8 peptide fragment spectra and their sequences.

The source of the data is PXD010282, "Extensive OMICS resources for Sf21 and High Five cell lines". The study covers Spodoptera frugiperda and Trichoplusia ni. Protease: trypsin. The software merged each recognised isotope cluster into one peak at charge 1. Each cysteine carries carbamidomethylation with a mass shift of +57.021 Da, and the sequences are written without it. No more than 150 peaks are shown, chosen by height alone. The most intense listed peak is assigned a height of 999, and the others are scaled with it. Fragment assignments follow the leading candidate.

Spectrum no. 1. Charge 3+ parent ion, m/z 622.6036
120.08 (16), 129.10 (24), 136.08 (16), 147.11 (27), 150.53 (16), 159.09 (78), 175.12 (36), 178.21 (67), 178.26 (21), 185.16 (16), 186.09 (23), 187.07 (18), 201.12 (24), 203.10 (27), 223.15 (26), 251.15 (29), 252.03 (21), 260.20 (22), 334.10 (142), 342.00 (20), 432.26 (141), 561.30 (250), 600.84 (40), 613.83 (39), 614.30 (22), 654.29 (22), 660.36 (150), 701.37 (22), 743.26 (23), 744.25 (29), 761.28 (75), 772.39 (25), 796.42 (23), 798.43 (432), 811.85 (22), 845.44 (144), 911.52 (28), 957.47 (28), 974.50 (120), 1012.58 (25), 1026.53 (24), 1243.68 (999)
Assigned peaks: 175.12 (y1), 432.26 (y4), 561.30 (y5), 660.36 (y6), 845.44 (y8), 974.50 (y9), 761.28 (b6), 957.47 (y9-NH3), 743.26 (b6-H2O), 744.25 (b6-NH3), 203.10 (a2), 159.09 (imm. W)
Suggested sequence: TEDDNWMEGQVEGTVR (90%)
Modifications: none; Error: -0.4 ppm; Explained intensity: 33%; Bond coverage: 7 of 15

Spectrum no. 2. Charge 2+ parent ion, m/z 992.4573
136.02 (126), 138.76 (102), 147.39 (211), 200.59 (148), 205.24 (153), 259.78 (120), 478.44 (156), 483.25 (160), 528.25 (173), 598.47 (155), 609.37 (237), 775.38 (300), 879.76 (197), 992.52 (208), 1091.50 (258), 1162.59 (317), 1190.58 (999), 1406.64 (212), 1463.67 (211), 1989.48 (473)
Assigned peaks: 775.38 (b6), 1091.50 (b9), 1190.58 (b10), 1406.64 (b12), 1463.67 (b13)
Suggested sequence: RFINEDQTSVSEGMNVGT (90%)
Modifications: none; Error: -0.2 ppm; Explained intensity: 40%; Bond coverage: 5 of 17

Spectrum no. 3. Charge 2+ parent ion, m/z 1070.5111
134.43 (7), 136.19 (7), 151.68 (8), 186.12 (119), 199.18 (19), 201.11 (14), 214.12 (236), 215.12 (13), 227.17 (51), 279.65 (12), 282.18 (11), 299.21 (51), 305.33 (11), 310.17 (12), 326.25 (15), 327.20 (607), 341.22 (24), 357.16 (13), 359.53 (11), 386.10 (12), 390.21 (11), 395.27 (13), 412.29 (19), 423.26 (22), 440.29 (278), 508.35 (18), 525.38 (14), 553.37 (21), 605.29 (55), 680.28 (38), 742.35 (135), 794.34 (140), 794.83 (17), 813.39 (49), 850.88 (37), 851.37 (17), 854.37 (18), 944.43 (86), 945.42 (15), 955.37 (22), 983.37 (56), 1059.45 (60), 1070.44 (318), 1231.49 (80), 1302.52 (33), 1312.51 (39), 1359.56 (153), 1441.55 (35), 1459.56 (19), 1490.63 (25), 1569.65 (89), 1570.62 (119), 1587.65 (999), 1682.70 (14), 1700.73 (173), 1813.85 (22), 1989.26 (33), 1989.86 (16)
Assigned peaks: 390.21 (y3), 605.29 (y5), 742.35 (y6), 813.39 (y7), 944.43 (y8), 1059.45 (y9), 1231.49 (y11), 1302.52 (y12), 1359.56 (y13), 680.28 (y13++), 1587.65 (y15), 794.34 (y15++), 1700.73 (y16), 850.88 (y16++), 1813.85 (y17), 214.12 (b2), 327.20 (b3), 440.29 (b4), 553.37 (b5), 1569.65 (y15-H2O), 1570.62 (y15-NH3), 1682.70 (y16-H2O), 310.17 (b3-NH3), 423.26 (b4-NH3), 186.12 (a2), 299.21 (a3), 412.29 (a4), 199.18 (LL-CO internal), 227.17 (LL internal), 326.25 (VLL internal), 357.16 (PMGA internal), 215.12 (b2 13C), 794.83 (y15++ 13C), 851.37 (y16++ 13C)
Suggested sequence: NVLLLPMGAGDDMAHSQNEK (99%)
Modifications: none; Error: -0.6 ppm; Explained intensity: 83%; Bond coverage: 13 of 19

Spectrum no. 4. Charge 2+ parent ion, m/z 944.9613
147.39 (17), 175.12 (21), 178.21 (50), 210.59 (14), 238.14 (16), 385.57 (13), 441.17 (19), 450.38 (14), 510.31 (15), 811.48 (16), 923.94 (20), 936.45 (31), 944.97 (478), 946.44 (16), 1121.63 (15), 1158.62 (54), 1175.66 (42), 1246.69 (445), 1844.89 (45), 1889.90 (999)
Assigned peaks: 175.12 (y1), 1175.66 (y10), 1246.69 (y11), 441.17 (b4), 510.31 (y4-NH3), 811.48 (y7-NH3), 1158.62 (y10-NH3), 936.45 (prec-NH3++), 944.97 (prec++)
Suggested sequence: [Gln->pyro-Glu]-QSNQSDAPSYTVTPVRR (90%)
Modifications: cyclisation to pyroglutamate on the N-terminus; Error: +0.3 ppm; Explained intensity: 48%; Bond coverage: 4 of 16

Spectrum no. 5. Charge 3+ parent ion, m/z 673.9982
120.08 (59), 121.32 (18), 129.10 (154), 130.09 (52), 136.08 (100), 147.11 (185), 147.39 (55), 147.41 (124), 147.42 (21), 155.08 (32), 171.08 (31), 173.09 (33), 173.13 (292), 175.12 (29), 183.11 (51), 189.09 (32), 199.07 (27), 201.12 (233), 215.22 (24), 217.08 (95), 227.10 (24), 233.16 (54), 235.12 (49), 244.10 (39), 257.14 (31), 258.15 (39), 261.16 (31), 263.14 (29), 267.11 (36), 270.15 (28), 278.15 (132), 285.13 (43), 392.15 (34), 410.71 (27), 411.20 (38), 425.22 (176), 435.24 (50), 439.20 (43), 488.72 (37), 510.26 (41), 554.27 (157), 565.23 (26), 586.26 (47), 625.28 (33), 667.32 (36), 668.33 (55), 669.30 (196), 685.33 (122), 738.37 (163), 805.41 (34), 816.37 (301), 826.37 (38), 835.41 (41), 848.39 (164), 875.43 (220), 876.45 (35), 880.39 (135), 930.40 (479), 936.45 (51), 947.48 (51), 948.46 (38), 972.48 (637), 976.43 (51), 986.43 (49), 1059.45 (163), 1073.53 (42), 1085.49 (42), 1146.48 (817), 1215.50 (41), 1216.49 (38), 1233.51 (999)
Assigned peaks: 147.11 (y1), 510.26 (y4), 625.28 (y5), 738.37 (y6), 875.43 (y7), 972.48 (y8), 1073.53 (y9), 668.33 (y11++), 173.09 (b2), 439.20 (b4), 586.26 (b5), 685.33 (b6), 848.39 (b7), 947.48 (b8), 129.10 (y1-H2O), 130.09 (y1-NH3), 258.15 (y2-H2O), 155.08 (b2-H2O), 667.32 (b6-H2O), 411.20 (a4), 435.24 (VTPH internal), 120.08 (imm. F), 136.08 (imm. Y)
Suggested sequence: ATEHFVYVTPHIDFSEK (99%)
Modifications: none; Error: -0.5 ppm; Explained intensity: 30%; Bond coverage: 12 of 16

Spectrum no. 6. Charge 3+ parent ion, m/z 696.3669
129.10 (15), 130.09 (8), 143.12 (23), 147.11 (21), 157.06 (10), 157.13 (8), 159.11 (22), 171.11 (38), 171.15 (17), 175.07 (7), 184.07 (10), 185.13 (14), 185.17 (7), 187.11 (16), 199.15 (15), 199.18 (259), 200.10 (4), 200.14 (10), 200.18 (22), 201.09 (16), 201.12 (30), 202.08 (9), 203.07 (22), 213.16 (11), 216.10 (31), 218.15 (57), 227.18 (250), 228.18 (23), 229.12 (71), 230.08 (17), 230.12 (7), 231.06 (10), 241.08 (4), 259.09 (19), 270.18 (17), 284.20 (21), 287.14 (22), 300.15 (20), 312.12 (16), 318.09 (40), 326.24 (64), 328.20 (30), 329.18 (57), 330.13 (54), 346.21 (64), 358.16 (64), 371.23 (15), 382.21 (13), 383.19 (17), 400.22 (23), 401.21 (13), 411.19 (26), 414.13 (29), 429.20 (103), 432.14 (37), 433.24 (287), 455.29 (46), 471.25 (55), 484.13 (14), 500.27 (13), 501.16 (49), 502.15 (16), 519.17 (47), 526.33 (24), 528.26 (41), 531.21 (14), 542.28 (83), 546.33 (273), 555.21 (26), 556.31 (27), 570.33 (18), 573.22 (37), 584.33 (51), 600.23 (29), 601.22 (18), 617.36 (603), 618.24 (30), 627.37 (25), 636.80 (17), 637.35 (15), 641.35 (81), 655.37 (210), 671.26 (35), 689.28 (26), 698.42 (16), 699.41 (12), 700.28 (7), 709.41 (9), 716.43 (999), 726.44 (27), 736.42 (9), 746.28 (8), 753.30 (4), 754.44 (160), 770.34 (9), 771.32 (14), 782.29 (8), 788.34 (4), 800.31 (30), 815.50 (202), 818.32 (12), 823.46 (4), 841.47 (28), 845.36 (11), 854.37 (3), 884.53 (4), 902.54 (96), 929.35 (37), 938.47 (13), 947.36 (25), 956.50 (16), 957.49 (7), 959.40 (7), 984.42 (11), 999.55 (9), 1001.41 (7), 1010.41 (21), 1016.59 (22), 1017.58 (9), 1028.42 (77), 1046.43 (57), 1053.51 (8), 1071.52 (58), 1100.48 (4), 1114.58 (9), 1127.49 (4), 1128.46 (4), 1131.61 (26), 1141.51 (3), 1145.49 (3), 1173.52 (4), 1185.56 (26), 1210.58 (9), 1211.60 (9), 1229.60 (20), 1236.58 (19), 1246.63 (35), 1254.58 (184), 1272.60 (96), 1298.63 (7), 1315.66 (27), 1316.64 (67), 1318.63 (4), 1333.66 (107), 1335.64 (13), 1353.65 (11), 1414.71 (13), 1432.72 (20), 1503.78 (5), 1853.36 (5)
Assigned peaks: 147.11 (y1), 218.15 (y2), 346.21 (y3), 433.24 (y4), 546.33 (y5), 617.36 (y6), 716.43 (y7), 815.50 (y8), 902.54 (y9), 1131.61 (y11), 1246.63 (y12), 1333.66 (y13), 1432.72 (y14), 227.18 (b2), 326.24 (b3), 455.29 (b4), 584.33 (b5), 655.37 (b6), 754.44 (b7), 841.47 (b8), 956.50 (b9), 1071.52 (b10), 1185.56 (b11), 1272.60 (b12), 129.10 (y1-H2O), 130.09 (y1-NH3), 200.14 (y2-H2O), 201.12 (y2-NH3), 328.20 (y3-H2O), 329.18 (y3-NH3), 698.42 (y7-H2O), 699.41 (y7-NH3), 884.53 (y9-H2O), 999.55 (y10-NH3), 500.27 (y10-NH3++), 1114.58 (y11-NH3), 1229.60 (y12-NH3), 1315.66 (y13-H2O), 1316.64 (y13-NH3), 1414.71 (y14-H2O), 637.35 (b6-H2O), 823.46 (b8-H2O), 1053.51 (b10-H2O), 1254.58 (b12-H2O), 1353.65 (b13-H2O), 199.18 (a2), 726.44 (a7), 143.12 (AV-CO internal), 157.13 (AL-CO internal), 159.11 (VS-CO internal), 171.11 (AV internal), 171.15 (VV-CO internal), 175.07 (SD-CO internal), 184.07 (NS-H2O internal), 185.13 (AL internal), 185.17 (IV-CO internal), 187.11 (VS internal), 199.15 (VV internal), 200.10 (QA internal), 201.09 (EA internal), 202.08 (NS internal), 203.07 (SD internal), 213.16 (IV internal), 216.10 (SQ internal), 229.12 (VE internal), 230.08 (DN internal), 231.06 (DD internal), 241.08 (EE-H2O internal), 259.09 (EE internal), 284.20 (VAL internal), 287.14 (SQA internal), 312.12 (EEA-H2O internal), 318.09 (SDD internal), 330.13 (EEA internal), 358.16 (VEE internal), 371.23 (VALS internal), 400.22 (NSVV internal), 429.20 (VEEA internal), 432.14 (SDDN internal), 200.18 (a2 13C), 228.18 (b2 13C), 230.12 (VE internal 13C)
Suggested sequence: LIVEEAVSDDNSVVALSQAK (99%)
Modifications: none; Error: -0.2 ppm; Explained intensity: 80%; Bond coverage: 18 of 19

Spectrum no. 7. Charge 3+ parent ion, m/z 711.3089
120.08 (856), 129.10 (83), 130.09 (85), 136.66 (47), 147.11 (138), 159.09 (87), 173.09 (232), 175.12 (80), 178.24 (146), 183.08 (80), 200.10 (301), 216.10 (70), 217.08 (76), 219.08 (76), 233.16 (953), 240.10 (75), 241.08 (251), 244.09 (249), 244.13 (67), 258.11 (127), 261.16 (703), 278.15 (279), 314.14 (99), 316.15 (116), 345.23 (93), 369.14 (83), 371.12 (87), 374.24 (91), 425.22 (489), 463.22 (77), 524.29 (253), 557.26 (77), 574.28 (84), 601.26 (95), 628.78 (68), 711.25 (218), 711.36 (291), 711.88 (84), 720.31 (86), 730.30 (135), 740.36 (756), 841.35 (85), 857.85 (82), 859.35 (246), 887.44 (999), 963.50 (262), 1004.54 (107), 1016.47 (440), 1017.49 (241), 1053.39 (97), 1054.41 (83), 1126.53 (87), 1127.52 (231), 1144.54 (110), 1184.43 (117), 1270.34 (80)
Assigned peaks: 147.11 (y1), 278.15 (y2), 425.22 (y3), 524.29 (y4), 740.36 (y6), 887.44 (y7), 1016.47 (y8), 1144.54 (y9), 200.10 (b2), 601.26 (b6), 730.30 (b7), 859.35 (b8), 129.10 (y1-H2O), 130.09 (y1-NH3), 1126.53 (y9-H2O), 628.78 (y10-NH3++), 183.08 (b2-NH3), 216.10 (NE-CO internal), 217.08 (ES internal), 240.10 (EQ-H2O internal), 244.09 (NE internal), 258.11 (EQ internal), 120.08 (imm. F)
Suggested sequence: AQNESAEEEQEFSEVFMK (99%)
Modifications: none; Error: -0.1 ppm; Explained intensity: 53%; Bond coverage: 12 of 17

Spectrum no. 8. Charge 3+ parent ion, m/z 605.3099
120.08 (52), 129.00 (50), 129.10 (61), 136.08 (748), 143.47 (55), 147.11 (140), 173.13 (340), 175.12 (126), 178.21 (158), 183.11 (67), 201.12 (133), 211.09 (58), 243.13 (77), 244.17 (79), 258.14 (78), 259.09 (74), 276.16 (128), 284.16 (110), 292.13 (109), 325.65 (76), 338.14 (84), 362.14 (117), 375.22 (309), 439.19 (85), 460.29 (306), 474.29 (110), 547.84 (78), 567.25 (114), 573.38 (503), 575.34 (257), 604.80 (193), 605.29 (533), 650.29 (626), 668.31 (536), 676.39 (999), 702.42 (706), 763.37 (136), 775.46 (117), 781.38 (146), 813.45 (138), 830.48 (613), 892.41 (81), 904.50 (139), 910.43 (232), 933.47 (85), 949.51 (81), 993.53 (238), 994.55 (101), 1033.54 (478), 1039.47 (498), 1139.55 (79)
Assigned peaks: 147.11 (y1), 276.16 (y2), 375.22 (y3), 474.29 (y4), 575.34 (y5), 676.39 (y6), 775.46 (y7), 904.50 (y8), 1033.54 (y9), 338.14 (b3), 439.19 (b4), 567.25 (b5), 668.31 (b6), 781.38 (b7), 910.43 (b8), 1039.47 (b9), 129.10 (y1-H2O), 258.14 (y2-H2O), 650.29 (b6-H2O), 325.65 (b6-H2O++), 763.37 (b7-H2O), 173.13 (VT-CO internal), 183.11 (VT-H2O internal), 201.12 (VT internal), 243.13 (IE internal), 259.09 (EE internal)
Suggested sequence: EAHTQTIEEVTTVVEK (99%)
Modifications: none; Error: -1.5 ppm; Explained intensity: 53%; Bond coverage: 13 of 15